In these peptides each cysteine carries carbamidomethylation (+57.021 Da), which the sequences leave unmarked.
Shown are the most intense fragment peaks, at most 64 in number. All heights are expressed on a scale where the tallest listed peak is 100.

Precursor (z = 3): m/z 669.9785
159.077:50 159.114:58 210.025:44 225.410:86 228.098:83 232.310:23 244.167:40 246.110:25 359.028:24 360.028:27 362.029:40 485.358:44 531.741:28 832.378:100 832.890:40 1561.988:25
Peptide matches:
1. SASVGSNQSEQDKGSSQSPK, 0.60
Labelled peaks: 159.08: b_2; 228.10: b_3-18; 244.17: y_2; 246.11: b_3; 832.38: y_16(2+)

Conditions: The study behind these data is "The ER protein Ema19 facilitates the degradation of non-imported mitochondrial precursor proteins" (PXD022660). The study covers Chlamydomonas reinhardtii and Saccharomyces cerevisiae. Sample details: material: cell lysate; medium: full medium with 2% glucose; extract: GFP-Trap co-immunoprecipitation, on-bead tryptic digest. Proteins were digested with trypsin. Instrument = Q Exactive HF. Processing: isotope clusters collapsed and converted to charge 1; other peaks left as measured.